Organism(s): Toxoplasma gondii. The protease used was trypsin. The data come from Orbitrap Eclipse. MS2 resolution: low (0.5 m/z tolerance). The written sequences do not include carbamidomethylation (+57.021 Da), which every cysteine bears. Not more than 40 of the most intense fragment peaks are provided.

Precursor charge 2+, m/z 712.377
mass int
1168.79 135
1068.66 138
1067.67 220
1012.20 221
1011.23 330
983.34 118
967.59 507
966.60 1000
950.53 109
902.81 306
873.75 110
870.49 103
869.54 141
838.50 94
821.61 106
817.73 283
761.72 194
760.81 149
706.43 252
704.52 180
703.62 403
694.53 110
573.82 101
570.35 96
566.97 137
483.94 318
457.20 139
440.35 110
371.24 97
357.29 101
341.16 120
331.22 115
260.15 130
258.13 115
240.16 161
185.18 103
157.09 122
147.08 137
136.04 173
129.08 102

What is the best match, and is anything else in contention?
VGVTTPPFDIYSK - 99%

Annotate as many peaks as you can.
  147.08 y1
  869.54 y7
  966.60 y8
  483.94 y8^2+
  1067.67 y9
  1168.79 y10
  157.09 b2
  357.29 b4
  440.35 b5-H2O
  129.08 a2 or y1-H2O
  703.62 precursor-H2O^2+
  136.04 imm. Y
  967.59 y8 iso1
  1068.66 y9 iso1